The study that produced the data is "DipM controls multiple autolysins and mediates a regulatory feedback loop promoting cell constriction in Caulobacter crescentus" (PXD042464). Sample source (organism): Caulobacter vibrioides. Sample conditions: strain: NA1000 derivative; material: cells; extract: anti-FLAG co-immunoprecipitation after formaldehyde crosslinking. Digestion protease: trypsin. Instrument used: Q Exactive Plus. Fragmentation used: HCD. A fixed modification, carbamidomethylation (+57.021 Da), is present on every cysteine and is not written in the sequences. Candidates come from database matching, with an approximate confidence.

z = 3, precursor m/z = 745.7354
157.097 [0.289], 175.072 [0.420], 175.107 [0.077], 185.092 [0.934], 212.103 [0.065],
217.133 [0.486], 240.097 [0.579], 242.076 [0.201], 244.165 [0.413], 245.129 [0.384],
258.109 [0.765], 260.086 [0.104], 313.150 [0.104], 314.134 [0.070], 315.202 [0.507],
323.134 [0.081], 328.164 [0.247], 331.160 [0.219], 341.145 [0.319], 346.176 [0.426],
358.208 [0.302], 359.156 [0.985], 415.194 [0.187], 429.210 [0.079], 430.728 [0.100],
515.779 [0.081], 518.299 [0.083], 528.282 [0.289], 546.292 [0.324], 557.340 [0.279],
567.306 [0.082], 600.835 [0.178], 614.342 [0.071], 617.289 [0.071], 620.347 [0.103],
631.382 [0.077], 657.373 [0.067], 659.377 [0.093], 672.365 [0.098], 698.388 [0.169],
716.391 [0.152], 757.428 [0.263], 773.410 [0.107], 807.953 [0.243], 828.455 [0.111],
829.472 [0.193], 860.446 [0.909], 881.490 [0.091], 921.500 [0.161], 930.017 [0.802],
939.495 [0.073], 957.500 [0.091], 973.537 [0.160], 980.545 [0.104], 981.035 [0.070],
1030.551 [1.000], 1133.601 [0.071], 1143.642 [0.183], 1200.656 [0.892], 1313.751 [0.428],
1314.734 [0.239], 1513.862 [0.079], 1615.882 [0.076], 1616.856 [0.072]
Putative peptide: SSTTPFTSLLGLGISTDAKNPK
Estimated confidence: 99%
Modified residues: none; Theoretical neutral mass: 2234.1794 Da; Precursor error: +2.2 ppm; Explained intensity: 66%; Cleavages seen: 17 of 21; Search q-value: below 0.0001; Source protein: Zinc metalloprotease (CCNA_03619, A0A0H3CCN8); Protein positions: 179-200; Protein's organism: Caulobacter vibrioides; Observed mass: 2234.184 Da; Order not shown by the fragments: S8-L9, A18-K19, P21-K22
Annotated peaks:
157.097 [0.289] (unassigned), 175.072 [0.420] (b2), 175.107 [0.077] (unassigned), 185.092 [0.934] (unassigned), 212.103 [0.065] (NP internal),
217.133 [0.486] (PF-CO internal), 240.097 [0.579] (unassigned), 242.076 [0.201] (unassigned), 244.165 [0.413] (y2), 245.129 [0.384] (PF internal),
258.109 [0.765] (b3-H2O), 260.086 [0.104] (unassigned), 313.150 [0.104] (unassigned), 314.134 [0.070] (unassigned), 315.202 [0.507] (unassigned),
323.134 [0.081] (unassigned), 328.164 [0.247] (TPF-H2O internal), 331.160 [0.219] (unassigned), 341.145 [0.319] (unassigned), 346.176 [0.426] (TPF internal),
358.208 [0.302] (y3), 359.156 [0.985] (b4-H2O), 415.194 [0.187] (unassigned), 429.210 [0.079] (DAKN internal), 430.728 [0.100] (y8²⁺),
515.779 [0.081] (y10²⁺), 518.299 [0.083] (unassigned), 528.282 [0.289] (unassigned), 546.292 [0.324] (PFTSL internal), 557.340 [0.279] (y5),
567.306 [0.082] (unassigned), 600.835 [0.178] (y12²⁺), 614.342 [0.071] (unassigned), 617.289 [0.071] (unassigned), 620.347 [0.103] (unassigned),
631.382 [0.077] (unassigned), 657.373 [0.067] (y13²⁺), 659.377 [0.093] (PFTSLL internal), 672.365 [0.098] (y6), 698.388 [0.169] (unassigned),
716.391 [0.152] (unassigned), 757.428 [0.263] (y15²⁺), 773.410 [0.107] (y7), 807.953 [0.243] (y16²⁺), 828.455 [0.111] (unassigned),
829.472 [0.193] (unassigned), 860.446 [0.909] (y8), 881.490 [0.091] (y17²⁺), 921.500 [0.161] (y18-NH3²⁺), 930.017 [0.802] (y18²⁺),
939.495 [0.073] (b19²⁺), 957.500 [0.091] (unassigned), 973.537 [0.160] (y9), 980.545 [0.104] (y19²⁺), 981.035 [0.070] (unassigned),
1030.551 [1.000] (y10), 1133.601 [0.071] (unassigned), 1143.642 [0.183] (y11), 1200.656 [0.892] (y12), 1313.751 [0.428] (y13),
1314.734 [0.239] (unassigned), 1513.862 [0.079] (y15), 1615.882 [0.076] (unassigned), 1616.856 [0.072] (unassigned)